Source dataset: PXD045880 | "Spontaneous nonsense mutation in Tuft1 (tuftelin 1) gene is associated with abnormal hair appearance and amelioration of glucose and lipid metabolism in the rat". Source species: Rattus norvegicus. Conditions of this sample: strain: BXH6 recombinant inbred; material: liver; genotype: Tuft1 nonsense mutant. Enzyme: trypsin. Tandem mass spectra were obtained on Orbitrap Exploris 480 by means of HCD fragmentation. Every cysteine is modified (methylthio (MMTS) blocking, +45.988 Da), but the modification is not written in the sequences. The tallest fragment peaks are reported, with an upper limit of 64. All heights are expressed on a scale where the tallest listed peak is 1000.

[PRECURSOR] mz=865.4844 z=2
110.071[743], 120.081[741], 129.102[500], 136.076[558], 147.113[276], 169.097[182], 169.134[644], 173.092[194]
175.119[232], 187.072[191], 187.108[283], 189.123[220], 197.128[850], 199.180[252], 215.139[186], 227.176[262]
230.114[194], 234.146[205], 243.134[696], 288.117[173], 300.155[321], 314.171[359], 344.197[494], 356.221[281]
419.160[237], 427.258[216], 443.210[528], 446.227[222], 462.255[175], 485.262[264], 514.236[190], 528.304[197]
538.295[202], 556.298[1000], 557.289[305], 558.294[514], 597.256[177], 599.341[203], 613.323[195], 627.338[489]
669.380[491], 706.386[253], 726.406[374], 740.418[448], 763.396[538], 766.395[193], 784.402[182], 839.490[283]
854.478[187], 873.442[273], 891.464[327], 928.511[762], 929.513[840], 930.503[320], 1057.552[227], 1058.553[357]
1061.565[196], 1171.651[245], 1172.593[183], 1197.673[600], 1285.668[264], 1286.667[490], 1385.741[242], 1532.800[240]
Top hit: IEIEAIAVQGPFTTAGL, probability 90%
Modifications: none; Molecular formula: C79H128N18O25; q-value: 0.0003; Source protein: 2-iminobutanoate/2-iminopropanoate deaminase (Rida, P52759); Residues: 121-137; Residues the ladder does not order: I1-E2, P11-F12, T13-A15, G16-L17
Assignments:
110.071[743] "unknown", 120.081[741] "immonium F", 129.102[500] "unknown", 136.076[558] "unknown", 147.113[276] "unknown", 169.097[182] "unknown", 169.134[644] "unknown", 173.092[194] "unknown"
175.119[232] "unknown", 187.072[191] "unknown", 187.108[283] "unknown", 189.123[220] "y2", 197.128[850] "unknown", 199.180[252] "unknown", 215.139[186] "a2", 227.176[262] "unknown"
230.114[194] "internal TAG", 234.146[205] "unknown", 243.134[696] "b2", 288.117[173] "unknown", 300.155[321] "unknown", 314.171[359] "internal IEA", 344.197[494] "unknown", 356.221[281] "b3"
419.160[237] "unknown", 427.258[216] "internal IEAI", 443.210[528] "unknown", 446.227[222] "unknown", 462.255[175] "y5", 485.262[264] "b4", 514.236[190] "unknown", 528.304[197] "a5"
538.295[202] "b5-H2O", 556.298[1000] "b5", 557.289[305] "unknown", 558.294[514] "unknown", 597.256[177] "unknown", 599.341[203] "unknown", 613.323[195] "unknown", 627.338[489] "unknown"
669.380[491] "b6", 706.386[253] "y7", 726.406[374] "unknown", 740.418[448] "b7", 763.396[538] "y8", 766.395[193] "unknown", 784.402[182] "unknown", 839.490[283] "b8"
854.478[187] "unknown", 873.442[273] "y9-H2O", 891.464[327] "y9", 928.511[762] "unknown", 929.513[840] "unknown", 930.503[320] "unknown", 1057.552[227] "unknown", 1058.553[357] "unknown"
1061.565[196] "y11", 1171.651[245] "unknown", 1172.593[183] "unknown", 1197.673[600] "unknown", 1285.668[264] "unknown", 1286.667[490] "unknown", 1385.741[242] "unknown", 1532.800[240] "unknown"